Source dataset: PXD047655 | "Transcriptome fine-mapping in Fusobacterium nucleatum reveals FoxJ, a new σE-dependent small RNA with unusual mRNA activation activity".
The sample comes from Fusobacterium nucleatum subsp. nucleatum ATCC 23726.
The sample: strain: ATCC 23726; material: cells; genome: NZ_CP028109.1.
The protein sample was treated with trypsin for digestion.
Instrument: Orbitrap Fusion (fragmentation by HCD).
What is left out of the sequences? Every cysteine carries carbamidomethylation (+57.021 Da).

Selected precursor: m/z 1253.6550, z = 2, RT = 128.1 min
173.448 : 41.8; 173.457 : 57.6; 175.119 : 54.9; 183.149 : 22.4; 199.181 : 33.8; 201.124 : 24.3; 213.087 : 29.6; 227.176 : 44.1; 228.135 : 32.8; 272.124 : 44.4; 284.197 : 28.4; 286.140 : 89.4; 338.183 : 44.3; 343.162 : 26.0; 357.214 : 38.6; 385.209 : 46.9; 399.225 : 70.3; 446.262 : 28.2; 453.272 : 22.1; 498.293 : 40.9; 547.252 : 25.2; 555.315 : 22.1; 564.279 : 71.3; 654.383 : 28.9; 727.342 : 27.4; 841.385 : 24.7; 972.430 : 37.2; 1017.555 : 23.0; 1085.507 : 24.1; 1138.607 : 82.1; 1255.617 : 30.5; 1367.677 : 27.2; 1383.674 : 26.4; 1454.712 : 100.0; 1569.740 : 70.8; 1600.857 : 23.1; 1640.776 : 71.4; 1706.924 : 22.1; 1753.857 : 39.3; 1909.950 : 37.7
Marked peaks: y1 (175.12) | y2 (338.18) | y4 (564.28) | y5 (727.34) | y6 (841.39) | y7 (972.43) | y8 (1085.51) | y10 (1255.62) | y11 (1383.67) | y12 (1454.71) | y13 (1569.74) | y14 (1640.78) | y15 (1753.86) | y17 (1909.95) | b3 (272.12) | b4 (385.21) | b5 (498.29) | b7 (654.38) | y4-NH3 (547.25) | a4 (357.21) | internal-LL-CO (199.18) | internal-LL (227.18) | internal-GLL (284.20) | internal-DGL (286.14) | internal-DGLL (399.23)
Leading candidate: VDGLLVGVIAN[Deamidated]AQGLLMNYPEYR 0.99
Molecular formula: C113H180N28O34S
Calculated monoisotopic mass: 2505.2937 Da
Cleavages seen: 18 of 22
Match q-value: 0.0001